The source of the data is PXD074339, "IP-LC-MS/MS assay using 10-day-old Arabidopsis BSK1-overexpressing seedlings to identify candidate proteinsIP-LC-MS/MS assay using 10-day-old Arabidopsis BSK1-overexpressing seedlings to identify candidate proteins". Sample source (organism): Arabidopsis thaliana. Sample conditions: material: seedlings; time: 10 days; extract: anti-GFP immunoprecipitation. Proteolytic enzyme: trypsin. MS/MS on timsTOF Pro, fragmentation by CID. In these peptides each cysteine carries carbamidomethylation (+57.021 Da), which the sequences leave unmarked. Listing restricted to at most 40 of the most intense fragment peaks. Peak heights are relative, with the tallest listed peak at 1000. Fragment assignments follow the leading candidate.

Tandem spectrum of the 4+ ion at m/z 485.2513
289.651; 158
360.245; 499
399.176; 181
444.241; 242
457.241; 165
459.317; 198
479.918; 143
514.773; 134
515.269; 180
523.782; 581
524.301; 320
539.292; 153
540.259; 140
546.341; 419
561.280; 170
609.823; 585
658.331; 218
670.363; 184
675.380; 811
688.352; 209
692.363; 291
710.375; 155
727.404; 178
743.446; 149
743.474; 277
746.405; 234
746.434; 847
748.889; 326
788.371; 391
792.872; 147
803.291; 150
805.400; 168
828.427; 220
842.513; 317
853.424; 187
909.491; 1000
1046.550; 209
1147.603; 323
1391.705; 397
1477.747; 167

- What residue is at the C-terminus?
  R, arginine.

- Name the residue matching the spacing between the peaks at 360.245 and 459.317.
  That is a gap of 99.072, so it matches valine (V) (residue mass 99.068).

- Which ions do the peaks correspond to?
  360.245 = y3+, 459.317 = y4+, 546.341 = y5+, 675.380 = y6+, 746.434 = y7+, 909.491 = y8+, 1046.550 = y9+, 523.782 = y9++, 1147.603 = y10+, 609.823 = y11++, 805.400 = y14++, 515.269 = b9++, 514.773 = y9-H2O++, 1477.747 = y13-H2O+, 539.292 = b5-H2O+

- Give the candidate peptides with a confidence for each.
  LKSNNYATHYAESVKGR
Est. probability: 99%

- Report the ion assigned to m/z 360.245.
  The ion y3+ gives the peak at m/z 360.245; it corresponds to the last 3 residues (KGR), charge 1+.

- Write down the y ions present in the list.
  y3, y4, y5, y6, y7, y8, y9, y10, y11 and y14.

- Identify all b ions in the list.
  b9.